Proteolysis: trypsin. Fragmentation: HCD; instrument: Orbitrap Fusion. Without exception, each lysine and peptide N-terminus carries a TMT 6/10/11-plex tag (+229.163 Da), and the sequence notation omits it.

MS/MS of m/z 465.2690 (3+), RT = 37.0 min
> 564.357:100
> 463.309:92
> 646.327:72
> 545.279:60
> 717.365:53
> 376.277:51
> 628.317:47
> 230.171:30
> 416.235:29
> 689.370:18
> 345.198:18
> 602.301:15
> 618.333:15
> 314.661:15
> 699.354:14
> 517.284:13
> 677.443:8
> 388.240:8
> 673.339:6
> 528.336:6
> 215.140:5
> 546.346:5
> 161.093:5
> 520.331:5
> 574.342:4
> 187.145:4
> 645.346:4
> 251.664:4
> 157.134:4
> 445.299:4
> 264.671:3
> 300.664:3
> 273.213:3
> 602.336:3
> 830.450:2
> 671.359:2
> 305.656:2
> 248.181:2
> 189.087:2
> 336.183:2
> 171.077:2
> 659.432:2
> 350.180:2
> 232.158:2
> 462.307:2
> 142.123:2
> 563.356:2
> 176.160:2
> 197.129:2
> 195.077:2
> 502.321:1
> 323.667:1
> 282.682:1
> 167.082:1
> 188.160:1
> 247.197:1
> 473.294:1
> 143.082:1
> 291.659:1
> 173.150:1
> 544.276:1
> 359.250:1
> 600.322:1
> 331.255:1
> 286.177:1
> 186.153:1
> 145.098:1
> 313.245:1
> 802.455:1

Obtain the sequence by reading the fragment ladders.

Precursor m/z 465.2690, charge 3+, neutral mass 1392.785 Da.

Starting from water plus a proton (19.018), the y series reads from the C-terminus:
y1 376.277: +357.259 = K(+229.16)
y2 463.309: +87.032 = S
y3 564.357: +101.048 = T
y4 677.443: +113.086 = L/I
Subtract the last y ion from the whole peptide (MH+): 716.35 = an unread stretch

From the N-terminus, the b series, with one proton (1.007) as its origin:
b1 345.198: +344.191 = D with the terminal +229.16
b2 416.235: +71.037 = A
b3 545.279: +129.044 = E
b4 646.327: +101.048 = T
b5 717.365: +71.038 = A
b6 830.450: +113.085 = L/I
Delta mass, final b ion to full peptide (MH+ minus water): 545.33 = an unread stretch

The peptide that matches is DAETAITSK, with a calculated mass of 1392.787 Da. The mass differences alone cannot distinguish L from I.

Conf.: 0.99
Labelled peaks:
161.093	int. TS-CO
171.077	int. TS-H2O
187.145	int. IT-CO
189.087	int. TS
197.129	int. IT-H2O
215.140	int. IT
230.171	tag ion
232.158	y2 2+
282.682	y3 2+
286.177	int. TAI
345.198	b1
359.250	y1-NH3
376.277	y1
388.240	a2
416.235	b2
445.299	y2-H2O
463.309	y2
517.284	a3
545.279	b3
546.346	y3-H2O
564.357	y3
618.333	a4
628.317	b4-H2O
646.327	b4
659.432	y4-H2O
677.443	y4
689.370	a5
699.354	b5-H2O
717.365	b5
802.455	a6
830.450	b6